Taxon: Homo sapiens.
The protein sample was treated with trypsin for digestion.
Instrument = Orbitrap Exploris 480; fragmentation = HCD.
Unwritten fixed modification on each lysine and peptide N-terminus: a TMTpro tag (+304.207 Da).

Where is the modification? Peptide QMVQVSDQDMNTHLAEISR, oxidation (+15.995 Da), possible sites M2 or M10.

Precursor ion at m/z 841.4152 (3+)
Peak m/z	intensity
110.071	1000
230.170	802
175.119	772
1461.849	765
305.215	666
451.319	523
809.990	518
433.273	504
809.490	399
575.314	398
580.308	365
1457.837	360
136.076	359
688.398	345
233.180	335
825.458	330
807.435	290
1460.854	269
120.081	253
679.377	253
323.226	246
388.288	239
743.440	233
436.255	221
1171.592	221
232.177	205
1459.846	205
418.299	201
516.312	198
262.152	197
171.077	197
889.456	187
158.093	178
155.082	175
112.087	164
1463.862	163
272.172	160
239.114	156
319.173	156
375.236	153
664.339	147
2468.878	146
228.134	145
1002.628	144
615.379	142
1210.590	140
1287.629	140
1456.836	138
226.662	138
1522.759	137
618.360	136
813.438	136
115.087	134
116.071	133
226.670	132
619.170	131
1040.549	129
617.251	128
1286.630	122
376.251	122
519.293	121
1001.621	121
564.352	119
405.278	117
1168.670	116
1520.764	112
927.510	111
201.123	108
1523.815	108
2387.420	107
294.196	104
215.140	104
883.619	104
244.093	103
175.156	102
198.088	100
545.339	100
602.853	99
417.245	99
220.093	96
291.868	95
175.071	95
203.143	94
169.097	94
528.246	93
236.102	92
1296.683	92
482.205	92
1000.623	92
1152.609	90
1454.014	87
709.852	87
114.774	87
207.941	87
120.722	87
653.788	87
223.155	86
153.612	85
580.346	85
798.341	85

On the basis of b2 at 580.308, b3 at 679.377 and y10 at 1171.592, the site that fits is M2, not M10. The modification lies on M2, hence QM(ox)VQVSDQDMNTHLAEISR.

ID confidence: confident, 99%
Labelled peaks:
- 110.071: H immonium
- 112.087: R-NH3 immonium
- 158.093: y1-NH3
- 175.119: y1
- 262.152: y2
- 305.215: tag ion
- 375.236: y3
- 405.278: a1
- 433.273: b1
- 516.312: b2-CH4SO
- 575.314: y5
- 580.308: b2
- 615.379: b3-CH4SO
- 679.377: b3
- 688.398: y6
- 743.440: b4-CH4SO
- 807.435: b4
- 825.458: y7
- 1040.549: y9
- 1171.592: y10